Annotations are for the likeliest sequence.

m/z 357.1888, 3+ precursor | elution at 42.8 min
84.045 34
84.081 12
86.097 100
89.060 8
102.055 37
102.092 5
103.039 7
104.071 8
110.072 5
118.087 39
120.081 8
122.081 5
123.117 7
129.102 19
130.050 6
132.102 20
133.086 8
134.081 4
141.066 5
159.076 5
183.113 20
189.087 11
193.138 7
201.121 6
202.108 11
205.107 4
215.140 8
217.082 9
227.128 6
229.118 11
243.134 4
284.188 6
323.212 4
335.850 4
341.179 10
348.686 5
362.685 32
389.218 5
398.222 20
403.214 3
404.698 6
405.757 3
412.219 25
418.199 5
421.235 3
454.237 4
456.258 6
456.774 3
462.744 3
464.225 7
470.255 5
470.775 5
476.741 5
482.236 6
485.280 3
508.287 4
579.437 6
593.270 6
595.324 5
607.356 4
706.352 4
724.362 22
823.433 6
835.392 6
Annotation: y1 +V (118.087); b2 +SE (217.082); b4 +KH (482.236); b5 +I (595.324); b6 +E (724.362); b6^2+ (362.685); b7 +V (823.433); b7^2+ (412.219); b8^2+ +E (476.741); y2-H2O (229.118); b4-H2O (464.225); b6-H2O (706.352); b7-H2O^2+ (403.214); a2 (189.087); internal IE-CO (215.140); internal IE (243.134); internal EKHI (508.287); imm. E-H2O (84.045); imm. K-NH3 (84.081); imm. L/I (86.097); imm. E (102.055); imm. H (110.072)
Candidates, best first:
  SEKHIEVEV 0.99
Modified residues: none; Monoisotopic mass: 1068.5451 Da; Error: -0.5 ppm; Matched intensity: 57%; Cleavages seen: 6 of 8; Protein match: Nucleolar protein 11 (NOL11, Q9H8H0); Taxon: Homo sapiens

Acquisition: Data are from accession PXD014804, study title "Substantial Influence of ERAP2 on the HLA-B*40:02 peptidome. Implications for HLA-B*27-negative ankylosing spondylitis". organism=Homo sapiens. Recorded for this sample: strain: HMy2.C1R transfected with HLA-B*40:02; material: B lymphoblastoid cells; extract: HLA class I-bound peptides (W6/32 immunoaffinity, acid elution). Keep in mind that nobody digested this sample with a protease before measuring it. Instrument: Q Exactive (fragmentation by HCD).